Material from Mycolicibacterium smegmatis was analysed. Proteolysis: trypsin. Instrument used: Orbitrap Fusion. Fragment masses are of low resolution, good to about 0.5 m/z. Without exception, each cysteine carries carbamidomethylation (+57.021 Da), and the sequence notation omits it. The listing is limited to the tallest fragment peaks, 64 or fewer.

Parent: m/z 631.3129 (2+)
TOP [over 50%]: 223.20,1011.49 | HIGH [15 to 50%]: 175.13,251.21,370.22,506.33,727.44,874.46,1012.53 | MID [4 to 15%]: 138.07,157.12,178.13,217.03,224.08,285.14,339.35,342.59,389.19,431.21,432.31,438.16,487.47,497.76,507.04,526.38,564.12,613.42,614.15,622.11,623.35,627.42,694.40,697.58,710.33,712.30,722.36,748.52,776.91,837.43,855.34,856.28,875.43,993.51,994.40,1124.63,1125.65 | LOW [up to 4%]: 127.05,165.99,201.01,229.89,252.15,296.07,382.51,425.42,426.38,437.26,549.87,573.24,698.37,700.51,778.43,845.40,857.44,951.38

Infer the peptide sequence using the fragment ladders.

The precursor sits at m/z 631.3129 with charge 2+, so the neutral mass is 1260.611 Da.

Beginning at water plus a proton (19.018), read the y ions from the C-terminus:
y1 175.13: +156.11 = R
y3 389.19: +214.06 = a mass that would fit D + V, or L/I + T
y4 526.38: +137.19 = H
y5 613.42: +87.04 = S
y6 727.44: +114.02 = N
y7 874.46: +147.02 = F
y8 1011.49: +137.03 = H
y9 1124.63: +113.14 = L/I
Remaining mass between the last y ion and MH+: 136.99 = H

Partial sequence: HLHFNSH[214.06]R. L = Leu or Ile.

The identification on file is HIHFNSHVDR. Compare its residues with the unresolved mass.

The gap of 214.06 is VD, calculated 214.095.
Total: 1260.611 Da calculated, 1260.611 Da from the precursor.

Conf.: 99%
Explained peaks: 175.13 is y_1, 389.19 is y_3, 526.38 is y_4, 613.42 is y_5, 727.44 is y_6, 874.46 is y_7, 1011.49 is y_8, 506.33 is y_8 2+, 1124.63 is y_9, 251.21 is b_2, 157.12 is y_1-H2O, 710.33 is y_6-NH3, 993.51 is y_8-H2O, 994.40 is y_8-NH3, 370.22 is b_3-H2O, 223.20 is a_2, 875.43 is y_7 iso1, 1012.53 is y_8 iso1, 1125.65 is y_9 iso1